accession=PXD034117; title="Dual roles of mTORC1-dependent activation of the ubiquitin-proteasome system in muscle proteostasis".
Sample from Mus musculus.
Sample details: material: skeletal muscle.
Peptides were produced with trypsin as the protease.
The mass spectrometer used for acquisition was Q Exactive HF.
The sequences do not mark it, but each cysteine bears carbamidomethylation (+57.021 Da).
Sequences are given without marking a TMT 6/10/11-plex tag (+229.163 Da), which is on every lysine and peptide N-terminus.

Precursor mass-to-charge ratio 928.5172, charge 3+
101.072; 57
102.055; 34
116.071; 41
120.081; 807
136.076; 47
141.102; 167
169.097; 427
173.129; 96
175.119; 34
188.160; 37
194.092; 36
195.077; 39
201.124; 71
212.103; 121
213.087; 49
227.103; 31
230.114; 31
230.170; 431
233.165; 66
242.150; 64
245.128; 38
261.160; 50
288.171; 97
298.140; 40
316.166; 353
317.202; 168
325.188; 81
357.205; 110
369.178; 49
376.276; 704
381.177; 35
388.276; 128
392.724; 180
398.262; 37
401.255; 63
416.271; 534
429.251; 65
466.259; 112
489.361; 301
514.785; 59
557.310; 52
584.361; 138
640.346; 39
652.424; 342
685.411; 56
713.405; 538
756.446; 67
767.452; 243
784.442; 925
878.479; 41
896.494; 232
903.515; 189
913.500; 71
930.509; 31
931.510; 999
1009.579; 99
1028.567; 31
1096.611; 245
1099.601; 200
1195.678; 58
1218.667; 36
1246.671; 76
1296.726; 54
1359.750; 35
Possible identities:
  SVPAEAFPAFLQTVSLEDYLK [confident, 99%]
Modified residues: only the fixed ones; Molecular formula: C125[13C]8H205N25[15N]2O37; Monoisotopic mass: 2782.5199 Da; Share of listed intensity explained: 90%; Backbone bonds with an ion: 19 of 20; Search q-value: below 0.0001; Protein's organism: Mus musculus; Measured neutral mass: 2782.530 Da
Assigned peaks: 376.276 y1+, 489.361 y2+, 652.424 y3+, 767.452 y4+, 896.494 y5+, 1009.579 y6+, 1096.611 y7+, 1195.678 y8+, 1296.726 y9+, 317.202 b1+, 416.271 b2+, 584.361 b4+, 713.405 b5+, 784.442 b6+, 931.510 b7+, 1028.567 b8+, 1099.601 b9+, 1246.671 b10+, 1359.750 b11+, 398.262 b2-H2O+, 913.500 b7-H2O+, 388.276 a2+, 685.411 a5+, 756.446 a6+, 903.515 a7+, 1218.667 a10+, 141.102 internal PA-CO, 169.097 internal PA, 173.129 internal TV-CO, 201.124 internal TV, 212.103 internal QT-H2O, 230.114 internal QT, 233.165 internal FL-CO, 242.150 internal LQ, 245.128 internal FP, 261.160 internal FL, 298.140 internal PAE, 316.166 internal AFP, 369.178 internal PAEA, 429.251 internal PAFL, 557.310 internal PAFLQ, 101.072 immonium Q, 102.055 immonium E, 120.081 immonium F, 136.076 immonium Y, 230.170 intact tag